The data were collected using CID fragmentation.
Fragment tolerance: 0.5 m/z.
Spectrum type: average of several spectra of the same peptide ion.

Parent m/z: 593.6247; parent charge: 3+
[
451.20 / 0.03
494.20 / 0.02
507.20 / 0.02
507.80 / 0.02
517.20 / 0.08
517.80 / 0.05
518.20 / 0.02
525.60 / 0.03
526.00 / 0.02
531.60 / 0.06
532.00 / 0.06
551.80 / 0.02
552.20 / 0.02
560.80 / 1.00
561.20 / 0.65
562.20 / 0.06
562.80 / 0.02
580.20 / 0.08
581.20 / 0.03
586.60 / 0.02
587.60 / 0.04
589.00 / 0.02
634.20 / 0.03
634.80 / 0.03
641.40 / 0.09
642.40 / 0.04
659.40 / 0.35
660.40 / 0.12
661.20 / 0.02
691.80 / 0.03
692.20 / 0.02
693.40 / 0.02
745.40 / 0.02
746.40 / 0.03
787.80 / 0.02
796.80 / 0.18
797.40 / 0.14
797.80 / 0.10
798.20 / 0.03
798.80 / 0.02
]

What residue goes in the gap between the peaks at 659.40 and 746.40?
That is a gap of 87.00, so it matches serine (S) (residue mass 87.03).

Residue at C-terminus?
The residue is arginine (R).

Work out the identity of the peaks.
| m/z | ion |
|---|---|
| 560.80 | y9 2+ |
| 659.40 | b6 |
| 796.80 | y13 2+ |
| 660.40 | b6 isotope |
| 641.40 | b6-H2O |
| 580.20 | y4 |
| 642.40 | b6-H2O isotope |
| 691.80 | y11 2+ |
| 746.40 | b7 |
| 451.20 | y3 |
| 581.20 | y4 isotope |

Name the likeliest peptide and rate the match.
SVPLDFSPDQIEEFR
ID confidence: high

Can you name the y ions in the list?
y3, y4, y9, y11 and y13.